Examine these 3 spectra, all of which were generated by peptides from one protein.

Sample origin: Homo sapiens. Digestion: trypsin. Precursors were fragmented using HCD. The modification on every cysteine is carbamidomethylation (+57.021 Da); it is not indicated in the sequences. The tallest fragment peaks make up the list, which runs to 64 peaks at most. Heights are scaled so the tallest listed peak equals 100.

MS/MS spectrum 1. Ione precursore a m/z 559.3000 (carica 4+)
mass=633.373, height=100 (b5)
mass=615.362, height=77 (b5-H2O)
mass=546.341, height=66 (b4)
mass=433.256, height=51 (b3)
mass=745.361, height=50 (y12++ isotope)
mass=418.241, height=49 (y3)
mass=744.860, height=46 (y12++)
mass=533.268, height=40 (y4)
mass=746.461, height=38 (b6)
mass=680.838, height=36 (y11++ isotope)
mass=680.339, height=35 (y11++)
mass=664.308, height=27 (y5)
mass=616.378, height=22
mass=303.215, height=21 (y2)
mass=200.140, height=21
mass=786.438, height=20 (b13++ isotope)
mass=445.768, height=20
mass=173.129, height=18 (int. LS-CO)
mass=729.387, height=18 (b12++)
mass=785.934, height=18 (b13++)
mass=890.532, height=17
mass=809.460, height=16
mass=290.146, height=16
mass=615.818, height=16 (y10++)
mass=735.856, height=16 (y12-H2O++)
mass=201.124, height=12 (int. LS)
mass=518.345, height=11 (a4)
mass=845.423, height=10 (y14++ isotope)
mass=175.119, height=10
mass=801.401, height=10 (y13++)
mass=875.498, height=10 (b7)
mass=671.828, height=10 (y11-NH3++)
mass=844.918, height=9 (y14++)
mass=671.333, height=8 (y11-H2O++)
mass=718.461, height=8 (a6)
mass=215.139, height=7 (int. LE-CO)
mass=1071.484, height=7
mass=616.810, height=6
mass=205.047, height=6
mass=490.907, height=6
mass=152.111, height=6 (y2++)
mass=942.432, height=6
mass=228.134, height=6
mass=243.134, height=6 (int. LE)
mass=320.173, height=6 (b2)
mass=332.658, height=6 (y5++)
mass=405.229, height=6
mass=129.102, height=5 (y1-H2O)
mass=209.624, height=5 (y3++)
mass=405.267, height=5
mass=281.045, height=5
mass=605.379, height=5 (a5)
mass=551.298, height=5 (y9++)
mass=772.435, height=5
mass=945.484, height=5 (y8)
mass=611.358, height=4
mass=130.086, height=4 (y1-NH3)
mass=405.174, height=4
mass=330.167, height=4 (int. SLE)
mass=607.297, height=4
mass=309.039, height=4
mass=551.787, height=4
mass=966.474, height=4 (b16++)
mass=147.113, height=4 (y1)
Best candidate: RYLLSLEEERPALMDDRK - very likely, 90%

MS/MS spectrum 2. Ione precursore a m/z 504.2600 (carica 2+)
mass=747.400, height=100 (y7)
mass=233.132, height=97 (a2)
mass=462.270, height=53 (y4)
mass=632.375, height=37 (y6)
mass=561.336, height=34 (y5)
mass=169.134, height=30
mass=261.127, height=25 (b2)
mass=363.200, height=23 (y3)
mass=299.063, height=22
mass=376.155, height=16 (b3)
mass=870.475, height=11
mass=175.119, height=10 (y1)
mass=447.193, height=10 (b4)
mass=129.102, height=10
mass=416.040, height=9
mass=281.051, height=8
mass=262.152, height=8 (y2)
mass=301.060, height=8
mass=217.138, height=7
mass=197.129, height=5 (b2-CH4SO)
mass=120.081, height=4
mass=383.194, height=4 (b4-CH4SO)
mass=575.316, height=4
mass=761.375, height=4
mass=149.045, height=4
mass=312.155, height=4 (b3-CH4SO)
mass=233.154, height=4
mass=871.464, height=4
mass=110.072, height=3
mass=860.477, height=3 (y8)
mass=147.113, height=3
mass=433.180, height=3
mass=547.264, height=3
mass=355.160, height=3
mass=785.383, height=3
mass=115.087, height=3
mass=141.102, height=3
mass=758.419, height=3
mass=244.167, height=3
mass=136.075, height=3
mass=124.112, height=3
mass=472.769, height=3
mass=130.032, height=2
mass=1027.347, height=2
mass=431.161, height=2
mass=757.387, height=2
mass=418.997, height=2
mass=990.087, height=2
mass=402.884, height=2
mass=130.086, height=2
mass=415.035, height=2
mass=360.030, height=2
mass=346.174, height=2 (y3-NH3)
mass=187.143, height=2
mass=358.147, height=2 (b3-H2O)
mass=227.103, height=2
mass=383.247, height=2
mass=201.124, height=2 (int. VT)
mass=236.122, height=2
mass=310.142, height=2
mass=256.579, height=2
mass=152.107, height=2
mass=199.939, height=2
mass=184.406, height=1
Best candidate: M(ox)IDAVVTSR - very likely, 90%

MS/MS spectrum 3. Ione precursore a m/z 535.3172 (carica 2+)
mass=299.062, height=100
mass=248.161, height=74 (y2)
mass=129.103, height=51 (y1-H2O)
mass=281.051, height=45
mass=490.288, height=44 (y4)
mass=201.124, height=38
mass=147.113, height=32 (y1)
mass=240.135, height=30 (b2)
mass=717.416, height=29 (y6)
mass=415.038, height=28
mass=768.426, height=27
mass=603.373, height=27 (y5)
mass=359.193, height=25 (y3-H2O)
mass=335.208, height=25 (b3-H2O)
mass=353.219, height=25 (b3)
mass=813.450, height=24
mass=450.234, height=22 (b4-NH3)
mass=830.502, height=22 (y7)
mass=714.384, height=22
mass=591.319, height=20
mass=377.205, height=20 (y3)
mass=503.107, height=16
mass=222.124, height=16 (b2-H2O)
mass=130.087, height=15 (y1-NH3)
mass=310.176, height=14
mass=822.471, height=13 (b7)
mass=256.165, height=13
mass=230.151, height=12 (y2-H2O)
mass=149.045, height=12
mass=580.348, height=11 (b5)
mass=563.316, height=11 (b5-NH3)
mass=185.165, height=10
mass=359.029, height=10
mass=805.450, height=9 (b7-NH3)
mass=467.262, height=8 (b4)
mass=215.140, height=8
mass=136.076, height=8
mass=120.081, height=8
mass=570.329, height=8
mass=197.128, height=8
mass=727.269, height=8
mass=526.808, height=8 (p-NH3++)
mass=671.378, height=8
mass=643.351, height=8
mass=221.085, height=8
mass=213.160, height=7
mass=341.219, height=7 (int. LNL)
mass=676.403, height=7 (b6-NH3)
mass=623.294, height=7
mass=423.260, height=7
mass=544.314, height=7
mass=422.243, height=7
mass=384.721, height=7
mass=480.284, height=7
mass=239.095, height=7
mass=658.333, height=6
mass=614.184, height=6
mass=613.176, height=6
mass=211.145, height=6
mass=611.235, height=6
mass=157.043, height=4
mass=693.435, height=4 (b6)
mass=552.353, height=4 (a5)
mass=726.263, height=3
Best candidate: (pyro)-QKLNLLETK - near certain, 99%

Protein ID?
Protein PAT1 homolog 1 (PATL1, Q86TB9).

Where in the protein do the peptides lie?
MIDAVVTSR (496-504), RYLLSLEEERPALMDDRK (542-559), QKLNLLETK (754-762).

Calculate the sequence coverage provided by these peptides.
Coverage = 36/770 residues = 5%.